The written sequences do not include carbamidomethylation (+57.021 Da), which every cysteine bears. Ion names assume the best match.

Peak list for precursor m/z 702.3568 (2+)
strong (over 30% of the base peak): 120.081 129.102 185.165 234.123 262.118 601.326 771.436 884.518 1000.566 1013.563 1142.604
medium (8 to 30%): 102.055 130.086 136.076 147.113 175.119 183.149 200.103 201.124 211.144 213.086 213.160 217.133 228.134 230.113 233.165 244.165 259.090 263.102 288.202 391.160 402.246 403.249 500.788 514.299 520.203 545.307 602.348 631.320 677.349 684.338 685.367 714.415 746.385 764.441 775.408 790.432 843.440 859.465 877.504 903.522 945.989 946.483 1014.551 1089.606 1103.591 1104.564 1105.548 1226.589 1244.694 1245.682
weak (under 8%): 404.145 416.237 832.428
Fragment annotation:
175.119: y1
288.202: y2
514.299: y4
601.326: y5
714.415: y6
771.436: y7
884.518: y8
1013.563: y9
1142.604: y10
262.118: b2
391.160: b3
520.203: b4
234.123: a2
201.124: int LS
102.055: immonium E
120.081: immonium F
Plausible peptides:
1. NFEELGLSPEIR (90%)
Chemical formula: C62H98N16O21
Calculated mass: 1402.7092 Da
Matched intensity: 42%
Backbone bonds with an ion: 9 of 11
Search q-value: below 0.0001
Observed mass: 1402.699 Da
Residues the ladder does not order: N1-F2, P9-E10
Likely interfering peptide: FIEKNNLPFPLIADTDKK, 3+, precursor 701.72. Ions: y1 147.113, y6 677.349, b6 746.385, y7 790.432, b7 859.465, y9 1000.566, b9 1103.591, y11 1244.694

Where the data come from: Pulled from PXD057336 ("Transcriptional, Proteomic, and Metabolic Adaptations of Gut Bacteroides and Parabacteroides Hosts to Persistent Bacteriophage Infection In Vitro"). The digestion used trypsin. Acquired on Orbitrap Exploris 480 with HCD.